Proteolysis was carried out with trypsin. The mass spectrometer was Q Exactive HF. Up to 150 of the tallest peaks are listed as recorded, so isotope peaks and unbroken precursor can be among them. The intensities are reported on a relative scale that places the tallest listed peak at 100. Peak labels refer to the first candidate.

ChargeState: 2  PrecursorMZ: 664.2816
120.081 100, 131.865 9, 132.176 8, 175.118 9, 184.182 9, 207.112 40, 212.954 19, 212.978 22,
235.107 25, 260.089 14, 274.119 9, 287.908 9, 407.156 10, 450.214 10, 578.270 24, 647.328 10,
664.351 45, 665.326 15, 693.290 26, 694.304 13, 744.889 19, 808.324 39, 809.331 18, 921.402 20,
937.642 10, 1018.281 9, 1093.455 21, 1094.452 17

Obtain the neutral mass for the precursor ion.
1326.549 Da, from (m/z − 1.00728) × 2.

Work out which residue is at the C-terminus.
The residue is arginine (R).

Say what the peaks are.
m/z 175.118: y1 +R
m/z 450.214: y3 +TC[+71.0371]
m/z 578.270: y4 +Q
m/z 693.290: y5 +D
m/z 808.324: y6 +D
m/z 921.402: y7 +L
m/z 1093.455: y9 +GD
m/z 235.107: b2 +FS
m/z 407.156: b4 +GD
m/z 274.119: b3-H2O
m/z 207.112: a2
m/z 260.089: internal SGD
m/z 120.081: imm. F
m/z 809.331: y6 13C
m/z 1094.452: y9 13C

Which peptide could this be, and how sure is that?
FSGDLDDQTC[+71.0371]R [confident]

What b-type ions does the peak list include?
b2 and b4.